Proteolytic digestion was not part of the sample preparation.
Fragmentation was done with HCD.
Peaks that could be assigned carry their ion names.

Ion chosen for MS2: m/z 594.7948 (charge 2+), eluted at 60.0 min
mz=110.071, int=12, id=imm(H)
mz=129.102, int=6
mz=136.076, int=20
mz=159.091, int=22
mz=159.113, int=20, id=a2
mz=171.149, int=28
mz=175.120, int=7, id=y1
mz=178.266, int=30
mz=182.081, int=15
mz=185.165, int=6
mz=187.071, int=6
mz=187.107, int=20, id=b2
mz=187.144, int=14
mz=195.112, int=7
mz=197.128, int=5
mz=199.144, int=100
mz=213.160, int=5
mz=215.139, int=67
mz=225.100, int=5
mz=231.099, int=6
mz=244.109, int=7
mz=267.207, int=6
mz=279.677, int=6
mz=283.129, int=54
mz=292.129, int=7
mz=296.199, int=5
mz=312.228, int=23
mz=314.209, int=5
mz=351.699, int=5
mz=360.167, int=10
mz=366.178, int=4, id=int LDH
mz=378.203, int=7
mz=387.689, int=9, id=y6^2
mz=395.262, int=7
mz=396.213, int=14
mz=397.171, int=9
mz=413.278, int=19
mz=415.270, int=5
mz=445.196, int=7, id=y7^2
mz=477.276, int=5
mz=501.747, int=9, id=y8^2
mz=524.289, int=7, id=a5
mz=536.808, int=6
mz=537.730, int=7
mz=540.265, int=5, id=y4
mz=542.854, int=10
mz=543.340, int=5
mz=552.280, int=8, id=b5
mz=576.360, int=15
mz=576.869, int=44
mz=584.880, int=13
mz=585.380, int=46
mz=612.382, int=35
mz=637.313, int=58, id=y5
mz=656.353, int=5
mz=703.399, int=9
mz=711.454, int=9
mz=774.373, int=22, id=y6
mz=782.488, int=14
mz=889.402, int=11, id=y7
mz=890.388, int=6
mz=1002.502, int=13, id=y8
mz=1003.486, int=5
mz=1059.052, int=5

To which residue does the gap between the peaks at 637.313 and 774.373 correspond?
The step is 137.060; histidine (H) has residue mass 137.059 and matches it.

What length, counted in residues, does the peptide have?
10 residues long.

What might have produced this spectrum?
SVLDHPFMSR
Assignment confidence: 0.99
Runners-up: none

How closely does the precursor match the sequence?
The m/z should be 594.7951 in theory, so the error is -0.6 ppm.

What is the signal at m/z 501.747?
The ion y8^2 gives the peak at m/z 501.747; it corresponds to the last 8 residues (LDHPFMSR), charge 2+.